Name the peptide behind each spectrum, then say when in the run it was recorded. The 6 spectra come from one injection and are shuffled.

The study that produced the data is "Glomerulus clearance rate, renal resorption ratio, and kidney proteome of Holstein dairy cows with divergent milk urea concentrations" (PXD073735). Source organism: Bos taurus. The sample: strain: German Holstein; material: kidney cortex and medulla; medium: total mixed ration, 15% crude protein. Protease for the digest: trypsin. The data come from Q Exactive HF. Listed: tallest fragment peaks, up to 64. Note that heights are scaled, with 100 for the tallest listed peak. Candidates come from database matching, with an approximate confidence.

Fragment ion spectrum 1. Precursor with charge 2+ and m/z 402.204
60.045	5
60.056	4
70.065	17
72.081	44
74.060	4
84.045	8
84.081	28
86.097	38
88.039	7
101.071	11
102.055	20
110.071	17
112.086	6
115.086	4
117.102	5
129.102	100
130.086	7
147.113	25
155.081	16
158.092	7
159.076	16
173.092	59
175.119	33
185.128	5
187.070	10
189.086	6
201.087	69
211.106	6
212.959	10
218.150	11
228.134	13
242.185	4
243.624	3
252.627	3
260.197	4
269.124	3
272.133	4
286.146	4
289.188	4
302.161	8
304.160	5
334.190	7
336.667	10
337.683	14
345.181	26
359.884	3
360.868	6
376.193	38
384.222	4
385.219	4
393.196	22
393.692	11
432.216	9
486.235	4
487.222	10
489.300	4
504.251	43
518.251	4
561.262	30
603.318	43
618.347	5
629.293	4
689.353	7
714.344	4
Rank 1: AEVQSNR, probability 0.85
Interpreted peaks:
imm. S: 60.05
imm. V: 72.08
imm. E-18: 84.05
imm. Q: 101.07
imm. E: 102.06
imm. R-17: 112.09
y1-17: 158.09
a2: 173.09
y1: 175.12
b2: 201.09
int(VQ): 228.13
y4-18(2+): 243.62
y4(2+): 252.63
y2-17: 272.13
y5(2+): 302.16
y3: 376.19
p-18(2+): 393.20
p-17(2+): 393.69
y4-18: 486.24
y4-17: 487.22
y4: 504.25
y5: 603.32
b6: 629.29
y6-18: 714.34
Eluted at 7.8 min

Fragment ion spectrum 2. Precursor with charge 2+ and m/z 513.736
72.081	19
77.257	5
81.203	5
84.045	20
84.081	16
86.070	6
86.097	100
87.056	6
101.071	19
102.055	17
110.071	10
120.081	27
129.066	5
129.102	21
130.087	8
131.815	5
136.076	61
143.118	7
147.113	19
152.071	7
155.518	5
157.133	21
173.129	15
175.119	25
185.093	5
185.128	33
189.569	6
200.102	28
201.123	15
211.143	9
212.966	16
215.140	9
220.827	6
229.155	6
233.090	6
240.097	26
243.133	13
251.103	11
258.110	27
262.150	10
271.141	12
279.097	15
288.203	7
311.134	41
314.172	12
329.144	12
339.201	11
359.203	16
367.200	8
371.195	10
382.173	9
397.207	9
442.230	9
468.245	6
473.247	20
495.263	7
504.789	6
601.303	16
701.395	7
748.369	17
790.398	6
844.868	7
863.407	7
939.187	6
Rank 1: YDFQNPSR, probability 0.99
Interpreted peaks:
imm. Q-17: 84.05
imm. N: 87.06
imm. Q: 101.07
imm. F: 120.08
imm. Y: 136.08
y1: 175.12
a2: 251.10
y2: 262.15
b2: 279.10
y3: 359.20
y4: 473.25
y5: 601.30
y6: 748.37
y7: 863.41
Eluted at 34.0 min

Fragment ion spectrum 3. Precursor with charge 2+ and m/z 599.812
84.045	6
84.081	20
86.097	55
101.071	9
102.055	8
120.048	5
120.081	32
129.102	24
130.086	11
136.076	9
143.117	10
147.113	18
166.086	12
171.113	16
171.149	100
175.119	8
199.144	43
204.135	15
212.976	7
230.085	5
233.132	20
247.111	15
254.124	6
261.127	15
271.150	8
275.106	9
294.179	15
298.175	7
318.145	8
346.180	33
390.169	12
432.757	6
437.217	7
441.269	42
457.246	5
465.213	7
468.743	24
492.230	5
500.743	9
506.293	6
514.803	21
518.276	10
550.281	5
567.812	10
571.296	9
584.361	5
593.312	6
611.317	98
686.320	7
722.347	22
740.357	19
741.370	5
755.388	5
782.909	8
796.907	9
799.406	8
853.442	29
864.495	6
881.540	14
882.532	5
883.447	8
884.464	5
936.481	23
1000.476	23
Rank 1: VVM(ox)IEPGYFK, probability 0.99
Interpreted peaks:
imm. E-18: 84.05
imm. K-17: 84.08
imm. L/I: 86.10
imm. E: 102.06
imm. F: 120.08
y1-18: 129.10
y1-17: 130.09
imm. Y: 136.08
y1: 147.11
a2: 171.15
b2: 199.14
int(M(ox)I-28): 233.13
int(VM(ox)): 247.11
int(M(ox)I): 261.13
y2: 294.18
int(PGY): 318.15
b3: 346.18
int(M(ox)IE): 390.17
y3: 457.25
int(PGYF): 465.21
y8-64(2+): 468.74
y8-17(2+): 492.23
y8(2+): 500.74
y9-64(2+): 518.28
y9(2+): 550.28
p-64(2+): 567.81
y5: 611.32
y6-18: 722.35
y6: 740.36
y7: 853.44
y8-64: 936.48
y8: 1000.48
Eluted at 57.9 min

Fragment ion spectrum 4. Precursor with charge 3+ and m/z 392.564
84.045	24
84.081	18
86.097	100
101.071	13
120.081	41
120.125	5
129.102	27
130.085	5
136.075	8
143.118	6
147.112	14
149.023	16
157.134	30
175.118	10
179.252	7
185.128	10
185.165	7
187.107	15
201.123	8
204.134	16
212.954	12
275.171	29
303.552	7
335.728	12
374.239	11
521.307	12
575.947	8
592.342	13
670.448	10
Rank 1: AITGIQAFVAGK, probability 0.99
Interpreted peaks:
imm. Q-17: 84.05
imm. K-17: 84.08
imm. L/I: 86.10
imm. Q: 101.07
imm. F: 120.08
y1-18: 129.10
y1-17: 130.09
y1: 147.11
a2: 157.13
b2: 185.13
y2-17: 187.11
y2: 204.13
y3: 275.17
y4: 374.24
y5: 521.31
y6: 592.34
Eluted at 65.9 min

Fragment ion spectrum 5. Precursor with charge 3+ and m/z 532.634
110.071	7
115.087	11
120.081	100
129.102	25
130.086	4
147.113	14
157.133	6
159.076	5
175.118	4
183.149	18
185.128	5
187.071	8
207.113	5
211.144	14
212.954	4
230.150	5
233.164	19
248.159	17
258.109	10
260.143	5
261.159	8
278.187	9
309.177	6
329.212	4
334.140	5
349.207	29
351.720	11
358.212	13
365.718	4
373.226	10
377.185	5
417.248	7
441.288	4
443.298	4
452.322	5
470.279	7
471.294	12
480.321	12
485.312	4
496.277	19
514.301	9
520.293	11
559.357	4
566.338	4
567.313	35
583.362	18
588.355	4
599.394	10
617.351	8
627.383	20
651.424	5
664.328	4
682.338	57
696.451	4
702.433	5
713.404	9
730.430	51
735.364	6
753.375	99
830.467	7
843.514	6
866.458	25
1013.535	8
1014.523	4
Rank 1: MKLPIFIADAFTTK, probability 0.99
Interpreted peaks:
imm. F: 120.08
y1-18: 129.10
y1-17: 130.09
y1: 147.11
int(IA-28): 157.13
int(AD-28): 159.08
int(LP-28): 183.15
int(IA): 185.13
int(AD): 187.07
int(LP): 211.14
y2-18: 230.15
int(IF-28): 233.16
y2: 248.16
int(ADA): 258.11
b2: 260.14
int(IF): 261.16
int(DAF): 334.14
y3: 349.21
int(PIF): 358.21
b6(2+): 365.72
b3: 373.23
int(KLPI): 452.32
b4: 470.28
int(LPIF): 471.29
y4: 496.28
b5-17: 566.34
y5: 567.31
b5: 583.36
y6-18: 664.33
y6: 682.34
a6: 702.43
b6-17: 713.40
b6: 730.43
y7-18: 735.36
y7: 753.38
b7: 843.51
y8: 866.46
y9: 1013.54
Eluted at 88.6 min

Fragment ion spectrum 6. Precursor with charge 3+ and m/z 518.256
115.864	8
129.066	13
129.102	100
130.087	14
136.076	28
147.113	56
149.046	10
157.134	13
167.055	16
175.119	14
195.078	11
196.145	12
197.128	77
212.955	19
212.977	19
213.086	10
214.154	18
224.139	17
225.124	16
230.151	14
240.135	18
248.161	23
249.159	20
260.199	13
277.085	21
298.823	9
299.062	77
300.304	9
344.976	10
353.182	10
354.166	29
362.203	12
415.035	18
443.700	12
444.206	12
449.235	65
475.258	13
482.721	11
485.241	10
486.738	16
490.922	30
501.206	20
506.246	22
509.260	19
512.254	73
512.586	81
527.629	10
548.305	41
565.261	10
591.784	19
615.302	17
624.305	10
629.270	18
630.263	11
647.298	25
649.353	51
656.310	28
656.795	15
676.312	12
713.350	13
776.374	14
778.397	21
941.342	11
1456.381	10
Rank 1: QLEM(ox)EKETVSNTK, probability 0.99
Interpreted peaks:
y1-18: 129.10
y1-17: 130.09
y1: 147.11
a2: 214.15
b2-18: 224.14
y4(2+): 225.12
y2-18: 230.15
y2: 248.16
int(EM(ox)): 277.09
b3-18: 353.18
b3-17: 354.17
y3: 362.20
b7-18(2+): 443.70
y4: 449.24
b4-17: 501.21
y9-18(2+): 509.26
p-18(3+): 512.25
p-17(3+): 512.59
y5: 548.31
y10(2+): 591.78
b5-18: 629.27
y11-18(2+): 647.30
y6: 649.35
y11(2+): 656.31
y7: 778.40
Eluted at 19.8 min